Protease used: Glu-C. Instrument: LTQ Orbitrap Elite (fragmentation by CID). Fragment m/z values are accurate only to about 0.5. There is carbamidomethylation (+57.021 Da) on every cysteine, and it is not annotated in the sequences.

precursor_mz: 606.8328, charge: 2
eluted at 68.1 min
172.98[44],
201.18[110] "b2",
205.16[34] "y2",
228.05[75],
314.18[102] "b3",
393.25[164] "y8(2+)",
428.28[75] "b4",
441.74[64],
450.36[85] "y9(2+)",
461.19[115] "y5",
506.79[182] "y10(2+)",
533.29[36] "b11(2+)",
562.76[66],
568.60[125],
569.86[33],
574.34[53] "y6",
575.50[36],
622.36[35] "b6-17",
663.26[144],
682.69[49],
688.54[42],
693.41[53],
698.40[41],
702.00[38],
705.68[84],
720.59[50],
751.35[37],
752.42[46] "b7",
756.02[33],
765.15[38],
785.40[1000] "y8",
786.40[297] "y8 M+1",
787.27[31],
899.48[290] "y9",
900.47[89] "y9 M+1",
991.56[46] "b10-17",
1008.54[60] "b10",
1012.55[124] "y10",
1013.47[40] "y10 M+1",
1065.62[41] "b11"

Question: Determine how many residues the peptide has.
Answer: 12 residues.

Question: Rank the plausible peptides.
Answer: SILNPNIKGAGE
Confidence: confident
Alternative assignments: -

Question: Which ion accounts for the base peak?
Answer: The signal at m/z 785.40 is annotated y8: the last 8 residues (PNIKGAGE), charge 1+.